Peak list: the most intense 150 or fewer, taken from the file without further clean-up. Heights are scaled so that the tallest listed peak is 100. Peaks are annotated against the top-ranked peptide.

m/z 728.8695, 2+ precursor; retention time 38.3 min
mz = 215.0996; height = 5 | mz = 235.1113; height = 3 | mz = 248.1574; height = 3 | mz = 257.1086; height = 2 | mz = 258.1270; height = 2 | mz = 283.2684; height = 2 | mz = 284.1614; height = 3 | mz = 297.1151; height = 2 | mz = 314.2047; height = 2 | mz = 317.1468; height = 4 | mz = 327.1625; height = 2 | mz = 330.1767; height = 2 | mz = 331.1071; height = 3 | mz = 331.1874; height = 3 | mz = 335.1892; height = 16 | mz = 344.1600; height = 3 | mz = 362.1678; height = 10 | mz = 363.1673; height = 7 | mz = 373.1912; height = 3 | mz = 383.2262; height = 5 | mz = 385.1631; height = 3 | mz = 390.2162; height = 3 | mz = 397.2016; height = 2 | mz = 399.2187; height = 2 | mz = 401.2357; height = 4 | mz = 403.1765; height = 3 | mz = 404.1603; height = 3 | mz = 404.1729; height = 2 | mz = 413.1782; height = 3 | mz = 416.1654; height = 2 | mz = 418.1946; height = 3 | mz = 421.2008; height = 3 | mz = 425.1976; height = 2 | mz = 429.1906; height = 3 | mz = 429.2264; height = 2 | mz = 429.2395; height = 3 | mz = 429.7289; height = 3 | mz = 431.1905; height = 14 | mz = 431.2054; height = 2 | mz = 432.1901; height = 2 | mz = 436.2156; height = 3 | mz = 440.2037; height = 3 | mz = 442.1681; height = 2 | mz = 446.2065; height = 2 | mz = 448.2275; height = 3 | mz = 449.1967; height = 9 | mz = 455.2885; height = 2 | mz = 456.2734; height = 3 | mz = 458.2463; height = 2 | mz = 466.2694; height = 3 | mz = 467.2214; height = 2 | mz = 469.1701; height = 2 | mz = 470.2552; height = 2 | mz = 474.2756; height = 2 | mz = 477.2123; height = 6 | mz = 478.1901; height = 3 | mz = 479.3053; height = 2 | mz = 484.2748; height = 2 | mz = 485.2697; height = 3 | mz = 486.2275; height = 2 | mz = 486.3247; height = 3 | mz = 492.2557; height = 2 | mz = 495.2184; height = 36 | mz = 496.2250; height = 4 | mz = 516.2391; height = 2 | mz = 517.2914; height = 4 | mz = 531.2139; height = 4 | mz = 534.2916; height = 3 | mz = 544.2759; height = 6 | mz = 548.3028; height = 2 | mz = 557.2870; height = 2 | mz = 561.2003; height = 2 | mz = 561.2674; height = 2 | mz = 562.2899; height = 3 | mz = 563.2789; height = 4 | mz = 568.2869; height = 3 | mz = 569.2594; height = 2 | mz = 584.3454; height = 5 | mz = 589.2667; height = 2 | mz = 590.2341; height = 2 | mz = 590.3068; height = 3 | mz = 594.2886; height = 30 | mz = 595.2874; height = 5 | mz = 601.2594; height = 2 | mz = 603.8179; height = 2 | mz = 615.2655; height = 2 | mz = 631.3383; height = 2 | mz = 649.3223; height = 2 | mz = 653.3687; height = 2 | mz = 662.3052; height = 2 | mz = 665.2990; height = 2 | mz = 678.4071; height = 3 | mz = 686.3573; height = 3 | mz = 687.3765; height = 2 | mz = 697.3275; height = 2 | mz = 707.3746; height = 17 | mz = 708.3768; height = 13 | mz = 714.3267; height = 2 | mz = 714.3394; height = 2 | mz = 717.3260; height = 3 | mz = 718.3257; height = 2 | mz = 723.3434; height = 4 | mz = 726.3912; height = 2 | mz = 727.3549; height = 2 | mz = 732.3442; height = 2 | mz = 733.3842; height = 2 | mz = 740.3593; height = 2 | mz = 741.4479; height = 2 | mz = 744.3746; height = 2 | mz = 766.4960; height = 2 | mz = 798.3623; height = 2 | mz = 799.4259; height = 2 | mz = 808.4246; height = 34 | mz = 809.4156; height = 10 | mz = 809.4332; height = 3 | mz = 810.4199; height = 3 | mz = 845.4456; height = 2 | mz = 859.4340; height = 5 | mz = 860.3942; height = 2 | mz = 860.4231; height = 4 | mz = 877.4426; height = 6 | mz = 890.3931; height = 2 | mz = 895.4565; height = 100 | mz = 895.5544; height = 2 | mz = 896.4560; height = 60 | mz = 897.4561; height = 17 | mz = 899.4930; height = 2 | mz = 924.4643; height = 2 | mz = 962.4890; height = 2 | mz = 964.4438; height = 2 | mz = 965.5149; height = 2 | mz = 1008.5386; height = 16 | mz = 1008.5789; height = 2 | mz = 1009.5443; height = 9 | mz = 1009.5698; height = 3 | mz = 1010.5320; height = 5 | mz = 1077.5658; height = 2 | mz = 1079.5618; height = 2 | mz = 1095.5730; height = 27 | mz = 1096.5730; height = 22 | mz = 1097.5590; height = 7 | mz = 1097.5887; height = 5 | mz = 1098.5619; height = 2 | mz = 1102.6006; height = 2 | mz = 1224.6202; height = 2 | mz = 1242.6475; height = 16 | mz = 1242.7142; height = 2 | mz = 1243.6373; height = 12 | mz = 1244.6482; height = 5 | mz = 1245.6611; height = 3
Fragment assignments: b2 (215.0996) | y2 (248.1574) | int TLV (314.2047) | y3 (335.1892) | b3-H2O (344.1600) | b3 (362.1678) | int LVC[+57.0215] (373.1912) | int STLV (401.2357) | b4-H2O (431.1905) | b4-H2O M+1 (432.1901) | y8++ (448.2275) | b4 (449.1967) | y4-H2O (477.2123) | y4-NH3 (478.1901) | y4 (495.2184) | y4 M+1 (496.2250) | a5 (534.2916) | b5-H2O (544.2759) | b5 (562.2899) | y5 (594.2886) | y5 M+1 (595.2874) | b6 (649.3223) | y6 (707.3746) | y6 M+1 (708.3768) | b7-H2O (732.3442) | y7 (808.4246) | y7 M+1 (809.4332) | b8-H2O (845.4456) | y8-H2O (877.4426) | y8 (895.4565) | y8 M+1 (896.4560) | y8 M+2 (897.4561) | y9 (1008.5386) | y9 M+1 (1009.5443) | y10-H2O (1077.5658) | y10 (1095.5730) | y10 M+1 (1096.5730) | y11-H2O (1224.6202) | y11 (1242.6475)
Best candidate: DVFSISTLVC[+57.0215]STK [99%]
Modifications: carbamidomethylation on C10; Precursor error: -2.4 ppm; Backbone bonds with an ion: 10 of 12; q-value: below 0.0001; From protein: Dedicator of cytokinesis protein 2 (Dock2, Q8C3J5); Protein positions: 598-610; Organism: Mus musculus; Residues the ladder does not order: D1-V2, T12-K13

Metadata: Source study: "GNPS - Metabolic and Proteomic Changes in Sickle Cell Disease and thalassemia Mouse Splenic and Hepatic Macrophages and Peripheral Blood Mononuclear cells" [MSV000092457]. The sample was sourced from Mus musculus. Recorded for this sample: material: spleen macrophages; health: beta-thalassemia; genotype: Hbbth3/+ (heterozygous beta1/beta2 globin deletion). Protein cleavage by trypsin. MS instrument: timsTOF Pro 2.